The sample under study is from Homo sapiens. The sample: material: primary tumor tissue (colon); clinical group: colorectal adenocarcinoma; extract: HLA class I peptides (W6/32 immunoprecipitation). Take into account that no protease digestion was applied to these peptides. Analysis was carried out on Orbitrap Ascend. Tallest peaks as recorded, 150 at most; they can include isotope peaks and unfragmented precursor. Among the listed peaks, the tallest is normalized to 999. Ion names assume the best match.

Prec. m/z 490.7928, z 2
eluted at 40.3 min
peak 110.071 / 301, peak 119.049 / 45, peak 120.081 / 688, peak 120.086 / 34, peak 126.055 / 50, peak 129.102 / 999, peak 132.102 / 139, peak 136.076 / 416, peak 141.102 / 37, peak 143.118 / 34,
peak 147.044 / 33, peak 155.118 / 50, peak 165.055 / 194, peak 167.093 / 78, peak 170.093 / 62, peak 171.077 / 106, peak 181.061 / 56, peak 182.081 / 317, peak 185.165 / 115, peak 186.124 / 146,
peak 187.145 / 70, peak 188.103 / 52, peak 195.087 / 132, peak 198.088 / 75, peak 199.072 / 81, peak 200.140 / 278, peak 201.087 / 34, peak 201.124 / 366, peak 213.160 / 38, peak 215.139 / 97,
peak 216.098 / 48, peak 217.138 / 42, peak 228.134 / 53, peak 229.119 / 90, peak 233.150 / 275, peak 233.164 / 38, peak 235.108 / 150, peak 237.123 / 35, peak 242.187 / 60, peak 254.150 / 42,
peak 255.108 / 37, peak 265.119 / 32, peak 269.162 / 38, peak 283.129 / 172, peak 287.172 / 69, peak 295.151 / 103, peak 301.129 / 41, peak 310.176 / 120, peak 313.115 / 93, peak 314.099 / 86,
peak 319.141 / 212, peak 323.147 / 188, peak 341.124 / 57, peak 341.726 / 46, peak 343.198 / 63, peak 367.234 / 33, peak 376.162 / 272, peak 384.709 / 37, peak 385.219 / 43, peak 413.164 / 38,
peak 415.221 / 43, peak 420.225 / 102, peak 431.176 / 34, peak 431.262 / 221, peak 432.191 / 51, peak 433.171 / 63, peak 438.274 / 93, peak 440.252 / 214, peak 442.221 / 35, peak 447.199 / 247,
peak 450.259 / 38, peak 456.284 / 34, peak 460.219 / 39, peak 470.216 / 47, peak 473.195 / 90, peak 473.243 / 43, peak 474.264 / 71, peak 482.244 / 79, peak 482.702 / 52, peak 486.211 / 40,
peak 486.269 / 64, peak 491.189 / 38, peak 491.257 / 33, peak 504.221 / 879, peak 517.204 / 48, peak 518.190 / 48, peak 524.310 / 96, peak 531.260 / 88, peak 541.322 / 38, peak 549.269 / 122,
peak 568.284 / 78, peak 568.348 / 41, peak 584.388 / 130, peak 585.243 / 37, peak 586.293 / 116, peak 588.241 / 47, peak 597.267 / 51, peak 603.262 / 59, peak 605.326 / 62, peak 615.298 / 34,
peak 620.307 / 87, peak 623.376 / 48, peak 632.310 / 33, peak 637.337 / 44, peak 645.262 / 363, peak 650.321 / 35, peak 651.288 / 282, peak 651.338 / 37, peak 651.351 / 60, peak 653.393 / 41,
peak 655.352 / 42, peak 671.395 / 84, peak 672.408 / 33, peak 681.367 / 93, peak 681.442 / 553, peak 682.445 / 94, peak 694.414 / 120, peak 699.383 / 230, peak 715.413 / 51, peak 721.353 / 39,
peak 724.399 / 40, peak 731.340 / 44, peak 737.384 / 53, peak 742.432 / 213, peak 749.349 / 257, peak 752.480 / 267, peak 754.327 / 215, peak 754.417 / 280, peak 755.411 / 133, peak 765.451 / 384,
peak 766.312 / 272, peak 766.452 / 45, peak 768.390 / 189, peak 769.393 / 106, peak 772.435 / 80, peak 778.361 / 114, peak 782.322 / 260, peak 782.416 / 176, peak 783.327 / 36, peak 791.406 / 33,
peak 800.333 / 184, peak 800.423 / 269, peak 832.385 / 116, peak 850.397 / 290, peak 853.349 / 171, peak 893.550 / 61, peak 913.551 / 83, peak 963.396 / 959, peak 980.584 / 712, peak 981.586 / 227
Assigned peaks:
* 182.081 = y(1) +Y
* 310.176 = y(2) +K
* 524.310 = y(4) +TL
* 623.376 = y(5) +V
* 694.414 = y(6) +A
* 765.451 = y(7) +A
* 893.550 = y(8) +K
* 287.172 = b(3) +SKA
* 438.274 = y(8)-H2O 2+
* 269.162 = b(3)-H2O
* 440.252 = b(5)-NH3
* 653.393 = b(7)-H2O
* 980.584 = prec
* 136.076 = immonium Y
* 766.452 = y(7) isotope
* 981.586 = prec isotope
Possible sequences:
* SKAAVTLKY: 90%
Calculated monoisotopic mass: 979.5702 Da; Mass error: +0.8 ppm; Bond coverage: 7 of 8; Source protein: von Willebrand factor A domain-containing protein 5A (VWA5A, O00534); Protein positions: 121-129; Taxon: Homo sapiens; Order not shown by the fragments: T6-L7
Further peaks fit a co-eluting peptide: QSDFGAGHY/2 at m/z 491.21, with b(2) 216.098, y(2) 319.141, y(3) 376.162, y(4) 447.199, y(5) 504.221, y(6) 651.288, y(7) 766.312, b(8) 800.333, y(8) 853.349